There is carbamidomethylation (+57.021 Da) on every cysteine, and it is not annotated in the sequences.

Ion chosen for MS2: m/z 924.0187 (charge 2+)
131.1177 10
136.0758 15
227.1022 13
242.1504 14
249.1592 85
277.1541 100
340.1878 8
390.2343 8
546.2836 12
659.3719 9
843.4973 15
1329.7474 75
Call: YILQPEIFALLAAQEK
Chance of being right: 90%
Competing matches: -
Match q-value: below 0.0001
Protein match: UTP--glucose-1-phosphate uridylyltransferase (CCNA_03752, A0A0H3CCD6)
Position in protein: 216-231
Organism: Caulobacter vibrioides
Stretches of unproven order: Y1-I2, P5-F8, A9-L10, A12-K16
Labelled peaks:
y5	546.2836
y6	659.3719
y8	843.4973
y12	1329.7474
b2	277.1541
b3	390.2343
a2	249.1592
PE internal	227.1022
LQ internal	242.1504
PEI internal	340.1878
imm Y	136.0758

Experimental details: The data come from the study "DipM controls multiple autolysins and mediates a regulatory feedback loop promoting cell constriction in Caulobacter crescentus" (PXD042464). The specimen is from Caulobacter vibrioides. Sample details: strain: NA1000 derivative; material: cells; extract: anti-FLAG co-immunoprecipitation after formaldehyde crosslinking. Enzyme: trypsin. Acquisition details: instrument Q Exactive Plus, fragmentation HCD.